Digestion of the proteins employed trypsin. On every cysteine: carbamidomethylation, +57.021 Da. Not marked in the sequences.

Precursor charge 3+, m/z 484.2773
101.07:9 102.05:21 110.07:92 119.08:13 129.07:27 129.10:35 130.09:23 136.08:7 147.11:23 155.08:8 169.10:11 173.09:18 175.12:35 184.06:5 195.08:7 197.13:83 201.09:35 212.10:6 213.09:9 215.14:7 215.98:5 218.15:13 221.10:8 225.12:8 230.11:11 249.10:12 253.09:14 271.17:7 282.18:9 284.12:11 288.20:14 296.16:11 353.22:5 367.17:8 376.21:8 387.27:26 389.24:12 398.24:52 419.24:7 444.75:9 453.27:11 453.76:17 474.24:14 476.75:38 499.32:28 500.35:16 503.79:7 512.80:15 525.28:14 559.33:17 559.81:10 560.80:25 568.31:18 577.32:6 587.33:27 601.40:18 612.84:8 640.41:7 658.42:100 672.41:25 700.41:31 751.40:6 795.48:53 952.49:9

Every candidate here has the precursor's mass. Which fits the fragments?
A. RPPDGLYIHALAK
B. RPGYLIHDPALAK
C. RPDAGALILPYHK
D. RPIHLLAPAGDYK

It's B: RPGYLIHDPALAK.

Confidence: confident, 99%
Assignments: 147.11 -> y1 +K, 218.15 -> y2 +A, 499.32 -> y5 +PAL, 751.40 -> y7 +HD, 376.21 -> y7²⁺, 474.24 -> b4, 587.33 -> b5 +L, 700.41 -> b6 +I, 419.24 -> b7²⁺ +H, 952.49 -> b8 +D, 476.75 -> b8²⁺, 525.28 -> b9²⁺ +P, 560.80 -> b10²⁺ +A, 129.10 -> y1-H2O, 130.09 -> y1-NH3, 672.41 -> a6, 282.18 -> internal-PAL, 284.12 -> internal-DPA, 353.22 -> internal-PALA, 110.07 -> imm(H), 136.08 -> imm(Y)